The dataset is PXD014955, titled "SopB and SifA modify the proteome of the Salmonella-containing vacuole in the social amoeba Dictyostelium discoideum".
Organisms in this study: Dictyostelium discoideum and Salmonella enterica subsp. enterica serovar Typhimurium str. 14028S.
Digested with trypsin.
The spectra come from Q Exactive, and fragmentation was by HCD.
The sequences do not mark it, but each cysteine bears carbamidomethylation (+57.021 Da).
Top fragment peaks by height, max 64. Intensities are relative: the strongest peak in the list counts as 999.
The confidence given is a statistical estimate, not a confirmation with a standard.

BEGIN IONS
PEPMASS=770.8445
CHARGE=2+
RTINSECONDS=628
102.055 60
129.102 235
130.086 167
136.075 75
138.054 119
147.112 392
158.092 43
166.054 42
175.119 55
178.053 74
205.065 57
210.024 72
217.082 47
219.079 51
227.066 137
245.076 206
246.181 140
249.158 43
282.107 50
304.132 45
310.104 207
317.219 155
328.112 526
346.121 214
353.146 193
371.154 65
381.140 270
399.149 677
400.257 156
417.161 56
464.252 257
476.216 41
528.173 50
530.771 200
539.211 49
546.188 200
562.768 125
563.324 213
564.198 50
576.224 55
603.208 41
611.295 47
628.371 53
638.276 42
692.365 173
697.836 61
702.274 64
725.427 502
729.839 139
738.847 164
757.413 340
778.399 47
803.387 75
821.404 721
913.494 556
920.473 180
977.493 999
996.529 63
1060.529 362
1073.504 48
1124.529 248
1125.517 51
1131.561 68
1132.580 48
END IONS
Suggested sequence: EDTAM(+15.99)GVEEVM(+15.99)AVK
Assignment confidence: secure
PTMs: oxidation on M5 and oxidation on M11
Error: -3.4 ppm
Intensity explained: 73%
Cleavages seen: 12 of 13
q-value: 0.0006
Protein: Talin-A (talA, P0CE95)
Measured neutral mass: 1539.674 Da
Assigned peaks: 102.055 is a1; 129.102 is y1-H2O; 130.086 is y1-NH3; 147.112 is y1; 205.065 is internal-M(+15.99)G; 217.082 is a2; 219.079 is internal-AM(+15.99); 227.066 is b2-H2O; 245.076 is b2; 246.181 is y2; 304.132 is internal-M(+15.99)GV; 317.219 is y3; 328.112 is b3-H2O; 346.121 is b3; 399.149 is b4-H2O; 400.257 is y4-CH4SO; 417.161 is b4; 464.252 is y4; 530.771 is y10-CH4SO²⁺; 546.188 is b5-H2O; 562.768 is y10²⁺; 563.324 is y5; 564.198 is b5; 603.208 is b6-H2O; 692.365 is y6; 702.274 is b7-H2O; 738.847 is prec-CH4SO²⁺; 803.387 is y7-H2O; 821.404 is y7; 913.494 is y9-CH4SO; 920.473 is y8; 977.493 is y9; 1060.529 is y10-CH4SO; 1124.529 is y10; 1131.561 is y11-CH4SO